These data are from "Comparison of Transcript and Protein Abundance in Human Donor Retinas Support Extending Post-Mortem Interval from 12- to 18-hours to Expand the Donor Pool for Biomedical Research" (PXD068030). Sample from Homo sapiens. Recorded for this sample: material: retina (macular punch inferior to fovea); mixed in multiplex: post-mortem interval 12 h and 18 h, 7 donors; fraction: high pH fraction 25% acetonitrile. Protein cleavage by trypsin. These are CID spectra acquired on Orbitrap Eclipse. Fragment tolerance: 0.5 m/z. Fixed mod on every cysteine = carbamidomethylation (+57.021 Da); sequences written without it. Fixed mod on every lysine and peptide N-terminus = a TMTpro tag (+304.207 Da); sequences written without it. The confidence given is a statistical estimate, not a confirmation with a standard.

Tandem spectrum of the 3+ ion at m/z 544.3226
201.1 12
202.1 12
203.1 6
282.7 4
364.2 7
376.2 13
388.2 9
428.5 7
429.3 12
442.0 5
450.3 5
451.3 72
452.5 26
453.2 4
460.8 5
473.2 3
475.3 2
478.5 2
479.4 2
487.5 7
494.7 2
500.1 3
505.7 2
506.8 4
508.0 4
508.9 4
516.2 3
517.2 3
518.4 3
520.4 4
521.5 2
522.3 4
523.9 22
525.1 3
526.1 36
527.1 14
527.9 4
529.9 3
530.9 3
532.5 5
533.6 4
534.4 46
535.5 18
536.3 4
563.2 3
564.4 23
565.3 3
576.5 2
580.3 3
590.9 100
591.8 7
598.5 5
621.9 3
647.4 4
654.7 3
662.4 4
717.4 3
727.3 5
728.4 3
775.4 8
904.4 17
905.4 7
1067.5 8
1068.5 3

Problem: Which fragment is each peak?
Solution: 590.9 (b7++); 451.3 (y1); 534.4 (b6++); 564.4 (y2); 904.4 (b5); 429.3 (y4++); 388.2 (b4++); 775.4 (b4); 1067.5 (b6); 364.2 (y3++); 905.4 (b5 13C); 727.3 (y3); 662.4 (b3); 565.3 (y2 13C); 1068.5 (b6 13C); 728.4 (y3 13C)

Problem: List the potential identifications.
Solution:
1. DELIEYIK, fairly high